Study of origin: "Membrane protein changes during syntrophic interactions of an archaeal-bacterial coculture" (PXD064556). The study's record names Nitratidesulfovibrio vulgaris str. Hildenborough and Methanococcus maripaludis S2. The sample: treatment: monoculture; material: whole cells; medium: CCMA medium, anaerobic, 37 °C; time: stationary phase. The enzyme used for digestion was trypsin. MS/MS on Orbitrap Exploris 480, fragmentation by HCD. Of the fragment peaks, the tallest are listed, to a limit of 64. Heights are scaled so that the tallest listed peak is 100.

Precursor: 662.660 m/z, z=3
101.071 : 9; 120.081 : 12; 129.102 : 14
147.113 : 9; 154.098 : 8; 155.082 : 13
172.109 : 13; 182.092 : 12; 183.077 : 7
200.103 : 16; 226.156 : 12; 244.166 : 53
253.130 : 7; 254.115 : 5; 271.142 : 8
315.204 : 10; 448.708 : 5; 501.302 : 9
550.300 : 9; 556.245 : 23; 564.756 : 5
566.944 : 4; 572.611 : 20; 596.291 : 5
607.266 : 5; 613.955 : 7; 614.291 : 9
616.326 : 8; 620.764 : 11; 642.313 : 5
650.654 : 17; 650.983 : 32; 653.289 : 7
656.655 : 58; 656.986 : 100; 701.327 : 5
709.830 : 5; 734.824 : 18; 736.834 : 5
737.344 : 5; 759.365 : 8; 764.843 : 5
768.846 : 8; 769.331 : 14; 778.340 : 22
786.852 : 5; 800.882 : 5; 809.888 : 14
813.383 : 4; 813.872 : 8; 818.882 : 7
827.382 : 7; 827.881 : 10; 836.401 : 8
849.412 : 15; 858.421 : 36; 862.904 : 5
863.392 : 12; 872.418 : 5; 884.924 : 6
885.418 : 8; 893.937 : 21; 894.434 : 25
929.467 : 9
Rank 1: QAAPTVIFFDEIDSVAPK plus a potassium ion in place of a proton (+37.956 Da), site not determined
Probability: 90%
Alternatives: n/a
Organism: Methanococcus maripaludis
Measured neutral mass: 1984.958 Da
Assigned peaks: 147.113 (y1) | 244.166 (y2) | 315.204 (y3) | 501.302 (y5) | 616.326 (y6) | 448.708 (y8++) | 653.289 (y11++) | 709.830 (y12++) | 759.365 (y13++) | 809.888 (y14++) | 858.421 (y15++) | 572.611 (y15+++) | 893.937 (y16++) | 596.291 (y16+++) | 929.467 (y17++) | 200.103 (b2) | 271.142 (b3) | 129.102 (y1-H2O) | 226.156 (y2-H2O) | 701.327 (y12-NH3++) | 800.882 (y14-H2O++) | 849.412 (y15-H2O++) | 884.924 (y16-H2O++) | 885.418 (y16-NH3++) | 182.092 (b2-H2O) | 183.077 (b2-NH3) | 253.130 (b3-H2O) | 254.115 (b3-NH3) | 550.300 (b6-H2O) | 101.071 (a1) | 172.109 (a2) | 656.655 (precursor-H2O+++) | 656.986 (precursor-NH3+++) | 120.081 (immonium F) | 894.434 (y16++ iso1)